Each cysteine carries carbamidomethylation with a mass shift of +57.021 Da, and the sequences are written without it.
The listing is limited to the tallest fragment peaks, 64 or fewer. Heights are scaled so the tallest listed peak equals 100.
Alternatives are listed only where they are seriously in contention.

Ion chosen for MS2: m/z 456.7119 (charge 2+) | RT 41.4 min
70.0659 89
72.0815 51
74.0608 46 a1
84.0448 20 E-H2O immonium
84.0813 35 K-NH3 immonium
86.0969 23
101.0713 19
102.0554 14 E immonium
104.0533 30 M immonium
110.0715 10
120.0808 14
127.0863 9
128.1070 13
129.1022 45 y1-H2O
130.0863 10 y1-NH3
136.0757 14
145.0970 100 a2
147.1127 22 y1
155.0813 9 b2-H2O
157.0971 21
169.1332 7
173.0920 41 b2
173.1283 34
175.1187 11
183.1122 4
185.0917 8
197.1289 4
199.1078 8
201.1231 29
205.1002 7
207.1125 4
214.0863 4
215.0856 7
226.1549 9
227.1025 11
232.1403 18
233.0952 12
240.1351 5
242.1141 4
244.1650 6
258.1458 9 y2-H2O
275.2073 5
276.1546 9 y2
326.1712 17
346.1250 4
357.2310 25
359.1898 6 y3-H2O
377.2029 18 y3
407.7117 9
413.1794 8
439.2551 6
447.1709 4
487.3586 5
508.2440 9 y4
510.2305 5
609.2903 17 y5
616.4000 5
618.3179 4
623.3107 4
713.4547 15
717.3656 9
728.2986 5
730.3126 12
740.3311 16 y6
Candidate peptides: {"TAMTMTEK": "firm, 99%"}
Mods: none
Formula: C36H65N9O14S2
Calculated monoisotopic mass: 911.4092 Da
Precursor mass error: +0.0 ppm
Backbone bonds with an ion: 6 of 7
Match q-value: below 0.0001
Precursor neutral mass: 911.409 Da
Residues whose order the peaks leave open: T1-A2

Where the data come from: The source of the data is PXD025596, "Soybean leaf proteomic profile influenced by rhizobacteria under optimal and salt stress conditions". Species sampled: Glycine max. enzyme=trypsin. Which instrument? Q Exactive HF.